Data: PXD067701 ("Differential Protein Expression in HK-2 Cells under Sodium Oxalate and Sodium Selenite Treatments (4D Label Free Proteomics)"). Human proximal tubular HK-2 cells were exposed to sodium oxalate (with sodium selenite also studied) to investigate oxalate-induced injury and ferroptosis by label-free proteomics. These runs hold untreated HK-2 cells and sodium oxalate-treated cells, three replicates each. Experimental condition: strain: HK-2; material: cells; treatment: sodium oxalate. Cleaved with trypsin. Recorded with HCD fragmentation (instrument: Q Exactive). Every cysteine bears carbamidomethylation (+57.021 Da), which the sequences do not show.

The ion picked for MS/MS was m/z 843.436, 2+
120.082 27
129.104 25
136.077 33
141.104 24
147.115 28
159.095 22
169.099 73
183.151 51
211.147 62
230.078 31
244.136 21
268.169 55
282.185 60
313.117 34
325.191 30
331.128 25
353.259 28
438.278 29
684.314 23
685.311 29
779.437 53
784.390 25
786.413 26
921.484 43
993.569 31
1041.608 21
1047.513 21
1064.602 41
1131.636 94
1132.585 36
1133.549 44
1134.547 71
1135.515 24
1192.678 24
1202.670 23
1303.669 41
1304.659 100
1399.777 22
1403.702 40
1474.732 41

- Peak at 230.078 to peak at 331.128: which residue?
  With a residue mass of 101.048, threonine (T) matches the gap of 101.050.

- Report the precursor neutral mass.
  First m/z − 1.00728, then × 2: 1684.857 Da.

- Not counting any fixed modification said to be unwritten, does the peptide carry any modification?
  Negative.

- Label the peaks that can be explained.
  147.115 = y1 +K | 779.437 = y7 | 993.569 = y9 +TI | 1064.602 = y10 +A | 1192.678 = y11 +Q | 230.078 = b2 +DN | 331.128 = b3 +T | 129.104 = y1-H2O | 313.117 = b3-H2O | 120.082 = immonium F | 136.077 = immonium Y

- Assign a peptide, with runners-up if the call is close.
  {"DNTYQATIGIDFLSK": "high"}

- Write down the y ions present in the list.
  y1, y7, y9, y10 and y11.

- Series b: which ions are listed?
  b2 and b3.